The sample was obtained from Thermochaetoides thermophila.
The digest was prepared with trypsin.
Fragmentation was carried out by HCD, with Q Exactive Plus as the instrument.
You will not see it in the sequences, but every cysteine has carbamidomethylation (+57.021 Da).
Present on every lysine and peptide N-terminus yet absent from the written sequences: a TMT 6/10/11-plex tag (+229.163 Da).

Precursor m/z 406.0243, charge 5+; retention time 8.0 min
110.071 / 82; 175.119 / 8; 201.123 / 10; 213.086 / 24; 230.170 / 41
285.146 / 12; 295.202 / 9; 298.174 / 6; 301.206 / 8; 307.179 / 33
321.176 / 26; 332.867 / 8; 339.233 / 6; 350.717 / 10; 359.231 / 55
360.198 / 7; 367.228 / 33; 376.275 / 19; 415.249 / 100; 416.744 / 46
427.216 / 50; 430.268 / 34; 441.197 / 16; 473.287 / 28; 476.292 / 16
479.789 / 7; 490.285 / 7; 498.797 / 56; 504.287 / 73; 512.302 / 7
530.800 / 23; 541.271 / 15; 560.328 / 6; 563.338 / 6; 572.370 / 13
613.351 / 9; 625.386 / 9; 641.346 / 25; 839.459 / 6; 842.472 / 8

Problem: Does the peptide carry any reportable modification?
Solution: No, none.

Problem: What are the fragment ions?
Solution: imm. H 110.071 | internal PD 213.086 | intact tag 230.170 | b(5)+++ 285.146 | y(3)++ 295.202 | b(3)++ 321.176 | a(1) 339.233 | y(4)-NH3++ 350.717 | y(4)++ 359.231 | b(1) 367.228 | y(1) 376.275 | y(5)++ 416.744 | b(5)++ 427.216 | internal PDID 441.197 | y(6)++ 473.287 | a(2) 476.292 | b(2) 504.287 | y(7)++ 530.800 | b(7)++ 541.271 | y(3)-NH3 572.370 | a(3) 613.351 | b(3) 641.346

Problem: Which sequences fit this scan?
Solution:
  HHHPDIDLDQGRK (confident, 99%)

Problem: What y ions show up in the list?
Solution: y1, y3, y4, y5, y6 and y7.